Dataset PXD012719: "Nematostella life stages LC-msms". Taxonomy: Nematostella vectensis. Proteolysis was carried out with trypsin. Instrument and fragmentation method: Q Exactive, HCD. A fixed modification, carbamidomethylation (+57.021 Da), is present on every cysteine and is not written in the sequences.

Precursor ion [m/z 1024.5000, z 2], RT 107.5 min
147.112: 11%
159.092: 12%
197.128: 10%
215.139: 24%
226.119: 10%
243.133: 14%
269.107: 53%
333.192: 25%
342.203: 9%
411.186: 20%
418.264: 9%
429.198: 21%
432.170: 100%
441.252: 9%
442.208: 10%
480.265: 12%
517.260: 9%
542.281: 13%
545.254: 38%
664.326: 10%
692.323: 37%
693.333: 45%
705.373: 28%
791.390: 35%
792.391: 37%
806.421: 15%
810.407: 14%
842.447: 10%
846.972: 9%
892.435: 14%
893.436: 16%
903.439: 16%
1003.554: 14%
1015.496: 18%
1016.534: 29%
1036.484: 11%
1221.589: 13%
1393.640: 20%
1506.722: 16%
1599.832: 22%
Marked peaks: 147.112 is y1 +K; 333.192 is y2 +W; 480.265 is y3 +F; 705.373 is y5 +PQ; 806.421 is y6 +T; 1393.640 is y11; 1506.722 is y12 +L; 810.407 is y13(2+) +L; 903.439 is y15(2+) +AD; 243.133 is b2 +EI; 429.198 is b4 +AD; 542.281 is b5 +L; 411.186 is b4-H2O; 215.139 is a2; 1015.496 is prec-H2O(2+); 342.203 is int(DLL); 159.092 is imm. W
Assignment: EIADLLDDNKDTPQFWK [confident, 99%]
Mods: none
Monoisotopic mass: 2046.9898 Da
Precursor error: -2.1 ppm
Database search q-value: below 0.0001
Source protein: Antho-RFamide neuropeptides type 2 (NEMVEDRAFT_v1g1374, A7RPH2)
Taxon: Nematostella vectensis